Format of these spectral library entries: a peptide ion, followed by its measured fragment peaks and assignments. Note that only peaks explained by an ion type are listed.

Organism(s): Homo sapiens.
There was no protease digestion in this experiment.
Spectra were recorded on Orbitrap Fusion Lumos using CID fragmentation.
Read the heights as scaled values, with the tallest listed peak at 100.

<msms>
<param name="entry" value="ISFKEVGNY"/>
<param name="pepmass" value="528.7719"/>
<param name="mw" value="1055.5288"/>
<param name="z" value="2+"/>
<mz>173.128 182.081 201.123 296.123 330.181 336.119 346.175 353.145 428.713 429.721 438.234 452.214 605.327 704.398 709.351 761.418 839.394 856.417 858.438 875.462 926.431 943.451</mz>
<intensity>16.3 15.1 20.0 5.8 9.0 6.3 5.3 22.5 7.2 17.0 12.4 5.8 6.1 65.8 21.3 20.6 10.0 100.0 8.7 51.1 8.2 32.0</intensity>
<ann>"a2" "y1" "b2" "y2" "b3-H2O" "y3-NH3" "y6-H2O++" "y3" "y7++" "b8-NH3++" "b8++" "y4" "b5" "b6" "y6" "b7" "y7-NH3" "y7" "b8-NH3" "b8" "y8-NH3" "y8"</ann>
</msms>
Match confidence: very high, 99%

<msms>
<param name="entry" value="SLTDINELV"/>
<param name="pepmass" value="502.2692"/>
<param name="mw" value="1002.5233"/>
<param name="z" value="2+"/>
<mz>201.123 231.170 357.177 360.212 399.188 474.255 512.271 530.281 644.324 702.366 755.352 773.367 803.412 868.440 886.451</mz>
<intensity>1.6 6.7 6.2 9.0 1.6 87.0 13.3 100.0 10.9 2.0 1.7 25.1 4.8 8.2 46.7</intensity>
<ann>"b2" "y2" "INE internal" "y3" "b4-H2O" "y4" "b5-H2O" "b5" "b6" "y6" "b7-H2O" "b7" "y7" "b8-H2O" "b8"</ann>
</msms>
Match confidence: very high, 99%

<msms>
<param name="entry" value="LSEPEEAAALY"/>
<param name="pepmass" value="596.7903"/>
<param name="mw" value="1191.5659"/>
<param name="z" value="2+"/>
<mz>182.081 185.128 295.165 366.201 437.239 508.275 556.258 637.320 685.303 756.341 809.368 827.377 863.410 880.406 898.415 993.491 1011.499</mz>
<intensity>12.8 2.0 20.0 35.7 16.4 20.6 4.5 4.9 30.4 29.4 2.5 95.7 10.0 2.2 50.3 12.5 100.0</intensity>
<ann>"y1" "AL internal" "y2" "y3" "y4" "y5" "b5" "y6" "b6" "b7" "b8-H2O" "b8" "y8" "b9-H2O" "b9" "b10-H2O" "b10"</ann>
</msms>
Match confidence: very high, 99%

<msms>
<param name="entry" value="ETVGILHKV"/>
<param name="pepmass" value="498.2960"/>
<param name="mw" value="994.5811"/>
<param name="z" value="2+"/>
<mz>213.087 229.154 231.098 246.181 312.155 333.718 369.176 379.245 383.241 430.751 433.776 439.758 478.314 482.260 492.328 496.323 595.344 609.408 666.429 732.404 750.414 765.498 860.498 878.510</mz>
<intensity>10.5 6.4 5.6 56.1 17.7 15.4 100.0 67.2 44.6 3.7 12.4 60.9 9.7 22.5 4.9 35.3 13.3 14.2 78.8 30.4 19.3 33.6 17.9 10.7</intensity>
<ann>"b2-H2O" "y2-NH3" "b2" "y2" "b3-H2O" "y6++" "b4-H2O" "LHK internal" "y3" "b8-H2O++" "y8++" "b8++" "y4-H2O" "b5-H2O" "ILHK internal" "y4" "b6-H2O" "y5" "y6" "b7-H2O" "b7" "y7" "b8-H2O" "b8"</ann>
</msms>
Match confidence: very high, 99%

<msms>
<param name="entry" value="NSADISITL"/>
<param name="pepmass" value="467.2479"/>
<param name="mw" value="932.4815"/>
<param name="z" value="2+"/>
<mz>202.082 215.139 233.149 273.118 346.234 388.146 415.255 433.265 473.236 483.218 484.206 501.230 546.346 570.252 588.262 661.374 683.335 701.346 784.380 802.393</mz>
<intensity>1.2 2.6 35.1 1.1 7.0 2.2 3.8 80.0 2.7 6.2 3.5 100.0 1.2 3.1 10.7 2.2 19.1 31.1 4.9 27.8</intensity>
<ann>"b2" "y2-H2O" "y2" "b3" "y3" "b4" "y4-H2O" "y4" "a5" "b5-H2O" "b5-NH3" "b5" "y5" "b6-H2O" "b6" "y6" "b7-H2O" "b7" "b8-H2O" "b8"</ann>
</msms>
Match confidence: very high, 99%